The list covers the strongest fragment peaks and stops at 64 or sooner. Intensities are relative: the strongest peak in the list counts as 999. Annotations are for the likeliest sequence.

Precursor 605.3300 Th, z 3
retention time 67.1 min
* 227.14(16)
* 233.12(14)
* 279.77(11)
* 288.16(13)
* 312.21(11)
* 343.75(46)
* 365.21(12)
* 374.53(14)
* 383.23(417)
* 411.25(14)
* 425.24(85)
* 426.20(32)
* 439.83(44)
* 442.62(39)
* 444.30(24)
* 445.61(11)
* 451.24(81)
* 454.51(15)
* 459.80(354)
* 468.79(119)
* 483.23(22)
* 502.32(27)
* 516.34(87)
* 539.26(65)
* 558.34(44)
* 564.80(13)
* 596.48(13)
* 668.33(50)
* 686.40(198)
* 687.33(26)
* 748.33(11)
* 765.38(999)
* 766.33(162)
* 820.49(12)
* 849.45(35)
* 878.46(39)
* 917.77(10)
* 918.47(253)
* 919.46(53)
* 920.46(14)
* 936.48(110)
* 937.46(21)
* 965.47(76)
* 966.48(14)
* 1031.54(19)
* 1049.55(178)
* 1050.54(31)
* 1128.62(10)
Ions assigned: 765.38: y6 | 383.23: y6 2+ | 459.80: b6-H2O 2+ | 918.47: b6-H2O | 686.40: b4 | 1049.55: b7 | 766.33: y6 13C | 468.79: b6 2+ | 936.48: b6 | 516.34: b7-H2O 2+ | 425.24: b5 2+ | 965.47: y8 | 539.26: y4 | 343.75: b4 2+ | 558.34: b3 | 439.83: y7 2+ | 878.46: y7 | 849.45: b5 | 1050.54: b7 13C | 687.33: b4 13C | 444.30: b2 | 483.23: y8 2+ | 937.46: b6 13C | 966.48: y8 13C
Best hit: [TMT6plex]-TLNQYSIPEINHR
Est. probability: 0.99
Modifications: a TMT 6/10/11-plex tag on the N-terminus
Explained intensity: 87%
Cleavages seen: 7 of 12
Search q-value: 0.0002
From protein: Carbohydrate sulfotransferase 11 (CHST11, Q9NPF2)
Observed mass: 1812.968 Da

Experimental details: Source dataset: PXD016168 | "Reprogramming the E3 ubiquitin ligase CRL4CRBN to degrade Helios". Taxonomy: Homo sapiens. Conditions of this sample: run type: fraction series; strain: Jurkat; material: cells; health: T-cell acute lymphoblastic leukemia cell line; time: 4 hours; tmt channels: vehicle (DMSO) x3, ALV1 1 µM, ALV2 1 µM; fraction: 5. The protein sample was treated with trypsin for digestion. The fragmentation method was CID, and the measurements were made on Orbitrap Fusion Lumos. Fragment masses are of low resolution, good to about 0.5 m/z.